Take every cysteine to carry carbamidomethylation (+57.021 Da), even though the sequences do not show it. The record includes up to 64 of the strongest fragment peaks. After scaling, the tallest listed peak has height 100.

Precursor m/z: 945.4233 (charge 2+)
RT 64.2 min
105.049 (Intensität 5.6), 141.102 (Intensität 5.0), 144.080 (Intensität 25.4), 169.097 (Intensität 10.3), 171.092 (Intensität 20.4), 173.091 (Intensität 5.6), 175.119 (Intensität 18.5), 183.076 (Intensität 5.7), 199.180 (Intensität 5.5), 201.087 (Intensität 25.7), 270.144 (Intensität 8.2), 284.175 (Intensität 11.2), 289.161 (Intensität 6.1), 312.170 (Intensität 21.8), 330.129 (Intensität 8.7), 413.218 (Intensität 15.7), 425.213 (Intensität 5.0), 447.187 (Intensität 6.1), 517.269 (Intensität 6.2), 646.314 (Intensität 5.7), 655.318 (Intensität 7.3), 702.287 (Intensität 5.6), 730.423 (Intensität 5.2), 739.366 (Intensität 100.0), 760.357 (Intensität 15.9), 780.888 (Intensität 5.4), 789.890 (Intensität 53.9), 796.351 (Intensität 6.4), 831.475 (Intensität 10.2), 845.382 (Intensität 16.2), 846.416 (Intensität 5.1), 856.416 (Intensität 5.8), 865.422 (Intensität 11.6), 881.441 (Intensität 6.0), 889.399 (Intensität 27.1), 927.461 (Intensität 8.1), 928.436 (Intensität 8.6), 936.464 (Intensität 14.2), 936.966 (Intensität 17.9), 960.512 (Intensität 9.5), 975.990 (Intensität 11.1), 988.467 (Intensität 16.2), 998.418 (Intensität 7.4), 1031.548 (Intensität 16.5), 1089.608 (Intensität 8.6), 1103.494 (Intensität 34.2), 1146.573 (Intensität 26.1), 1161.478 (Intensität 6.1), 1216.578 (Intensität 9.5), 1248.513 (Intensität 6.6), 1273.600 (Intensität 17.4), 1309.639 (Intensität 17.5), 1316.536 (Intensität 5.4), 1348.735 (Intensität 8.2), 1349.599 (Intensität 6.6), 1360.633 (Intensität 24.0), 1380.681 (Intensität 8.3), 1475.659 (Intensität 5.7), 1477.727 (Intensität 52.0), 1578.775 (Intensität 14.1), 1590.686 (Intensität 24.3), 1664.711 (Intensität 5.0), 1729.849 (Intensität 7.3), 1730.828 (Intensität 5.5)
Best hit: EAVN(+0.98)DSGLDVENEDLNR, probability 98%
Mods: deamidation on N4
Explained intensity: 30%
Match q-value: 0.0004
Ion assignments: 173.091 a2 | 175.119 y1 | 183.076 b2-18 | 201.087 b2 | 289.161 y2 | 330.129 internal VN(+0.98)D | 517.269 y4 | 646.314 y5 | 760.357 y6 | 845.382 y15(2+) | 889.399 y7 | 988.467 y8 | 1103.494 y9 | 1216.578 y10 | 1273.600 y11 | 1360.633 y12 | 1475.659 y13 | 1590.686 y14

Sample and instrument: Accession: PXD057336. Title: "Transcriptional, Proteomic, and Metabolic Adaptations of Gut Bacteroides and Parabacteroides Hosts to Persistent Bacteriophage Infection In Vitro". The study asks how gut Bacteroides and Parabacteroides hosts adapt to persistent phage infection (crAss-like and other phages), allowing phage and host to coexist. Four phage-host pairs were serially co-cultured with phage, or without phage as controls, for 5 days in FAB medium, with 4 biological replicates each. Cell pellets and culture supernatants were collected at mid-log phase on day 5 for proteomics. Protein digestion was performed with trypsin. Precursors were fragmented using HCD; instrument: Orbitrap Exploris 480.